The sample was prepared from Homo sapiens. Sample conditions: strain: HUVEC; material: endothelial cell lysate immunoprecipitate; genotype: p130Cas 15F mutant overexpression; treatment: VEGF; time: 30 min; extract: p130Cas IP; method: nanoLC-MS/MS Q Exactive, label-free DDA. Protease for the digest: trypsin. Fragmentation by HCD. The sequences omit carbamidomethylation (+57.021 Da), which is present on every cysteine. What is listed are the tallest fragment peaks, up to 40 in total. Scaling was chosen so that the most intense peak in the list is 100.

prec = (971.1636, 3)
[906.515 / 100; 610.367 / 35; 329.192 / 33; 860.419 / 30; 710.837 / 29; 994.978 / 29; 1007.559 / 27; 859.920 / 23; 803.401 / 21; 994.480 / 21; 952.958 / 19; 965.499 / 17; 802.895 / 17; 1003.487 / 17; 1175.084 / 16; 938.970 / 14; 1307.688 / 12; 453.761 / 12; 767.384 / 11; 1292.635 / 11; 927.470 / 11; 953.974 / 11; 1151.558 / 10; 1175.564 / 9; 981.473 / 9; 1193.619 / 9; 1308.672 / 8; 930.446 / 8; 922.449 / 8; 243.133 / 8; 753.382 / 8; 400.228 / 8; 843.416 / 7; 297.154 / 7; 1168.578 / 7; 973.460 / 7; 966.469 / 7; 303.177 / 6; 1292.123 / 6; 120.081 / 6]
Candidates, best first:
- LEQ[+0.9840]EVSRPIDHDLANWTPAQPLAPGR, probability 0.90
Mods: deamidation on Q3
Formula: C128H199N37O41
Measured neutral mass: 2910.469 Da
Order not shown by the fragments: L1-E2, Q3-R7, P8-D10, H11-D12, P18-Q20, P21-L22, P24-R26
Peak identities: y9 = 906.52 | y6 = 610.37 | y3 = 329.19 | b15^2+ M+1 = 860.42 | b12^2+ = 710.84 | b17-NH3^2+ = 994.98 | y10 = 1007.56 | b15^2+ = 859.92 | b14^2+ M+1 = 803.40 | b17-H2O^2+ = 994.48 | b16^2+ = 952.96 | parent-NH3^3+ = 965.50 | b14^2+ = 802.90 | b17^2+ = 1003.49 | y12 = 1307.69 | y9^2+ = 453.76 | b13^2+ = 767.38 | b23^2+ M+1 = 1292.64 | b20^2+ = 1151.56 | b8-H2O = 922.45 | b2 = 243.13 | y4 = 400.23 | b7 = 843.42 | internal PAQ = 297.15 | b10 = 1168.58 | b23^2+ = 1292.12